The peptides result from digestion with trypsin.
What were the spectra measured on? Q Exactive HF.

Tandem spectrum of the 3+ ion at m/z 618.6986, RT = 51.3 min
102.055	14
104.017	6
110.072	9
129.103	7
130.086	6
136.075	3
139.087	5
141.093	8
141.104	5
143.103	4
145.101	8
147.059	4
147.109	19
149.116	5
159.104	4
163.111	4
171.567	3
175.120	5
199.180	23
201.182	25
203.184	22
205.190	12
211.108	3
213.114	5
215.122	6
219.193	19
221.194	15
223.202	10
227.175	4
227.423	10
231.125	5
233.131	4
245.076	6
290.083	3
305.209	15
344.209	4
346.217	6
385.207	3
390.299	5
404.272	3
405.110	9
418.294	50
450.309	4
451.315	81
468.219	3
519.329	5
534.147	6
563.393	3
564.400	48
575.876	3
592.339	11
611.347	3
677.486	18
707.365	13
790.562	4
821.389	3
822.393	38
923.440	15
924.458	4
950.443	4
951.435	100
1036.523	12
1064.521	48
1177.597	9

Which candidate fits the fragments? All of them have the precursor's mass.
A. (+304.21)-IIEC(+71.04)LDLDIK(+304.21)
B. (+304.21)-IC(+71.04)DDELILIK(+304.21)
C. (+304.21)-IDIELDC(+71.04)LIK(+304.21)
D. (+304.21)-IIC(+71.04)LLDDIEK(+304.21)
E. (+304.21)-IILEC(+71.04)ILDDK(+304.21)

Which one? B, (+304.21)-IC(+71.04)DDELILIK(+304.21). The matched b and y ions number 3 for A, 11 for B, 5 for C, 2 for D and 2 for E.

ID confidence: fairly high, 90%
Marked peaks: 102.055: Imm-E | 199.180: internal-LI-CO | 227.175: internal-LI | 245.076: internal-DE | 305.209: cleaved tag | 390.299: a1 | 418.294: b1 | 451.315: y1 | 534.147: internal-C(+71.04)DDE | 564.400: y2 | 592.339: b2 | 677.486: y3 | 707.365: b3 | 790.562: y4 | 822.393: b4 | 923.440: a5 | 951.435: b5 | 1036.523: a6 | 1064.521: b6 | 1177.597: b7